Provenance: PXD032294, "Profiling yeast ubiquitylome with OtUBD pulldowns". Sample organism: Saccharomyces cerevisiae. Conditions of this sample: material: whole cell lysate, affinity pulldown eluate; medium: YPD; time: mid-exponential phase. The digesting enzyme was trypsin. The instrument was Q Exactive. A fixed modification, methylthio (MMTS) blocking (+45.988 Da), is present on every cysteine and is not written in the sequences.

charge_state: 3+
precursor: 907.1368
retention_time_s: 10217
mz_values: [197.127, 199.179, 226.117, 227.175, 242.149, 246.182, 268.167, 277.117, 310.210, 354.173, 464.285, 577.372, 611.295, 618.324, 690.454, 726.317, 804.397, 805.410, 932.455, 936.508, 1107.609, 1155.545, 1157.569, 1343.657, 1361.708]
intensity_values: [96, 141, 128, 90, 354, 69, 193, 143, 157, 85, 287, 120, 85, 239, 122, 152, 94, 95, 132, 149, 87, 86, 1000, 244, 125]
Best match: LQPGLPVIISDGWWPQQWADWVK (fairly high)
Modified residues: none; Precursor mass error: -2.7 ppm; Backbone bonds with an ion: 7 of 22; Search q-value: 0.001; From protein: Uncharacterized glycosyl hydrolase YBR056W (YBR056W, P38081); Protein positions: 260-282; Neutral mass: 2718.389 Da; Order not fixed by the main ion series: L1-Q2, P3-W13, P15-Q16, A19-W21, V22-K23
Matched peaks: 197.127 -> internal PV; 199.179 -> internal II-CO; 226.117 -> internal QP; 227.175 -> internal II; 242.149 -> b2; 246.182 -> y2; 268.167 -> internal PGL; 310.210 -> internal LPV; 354.173 -> internal PQQ; 464.285 -> internal PGLPV; 577.372 -> internal PGLPVI; 611.295 -> internal PQQWA; 618.324 -> y5; 726.317 -> internal PQQWAD; 804.397 -> y6; 932.455 -> y7; 1157.569 -> y9; 1343.657 -> y10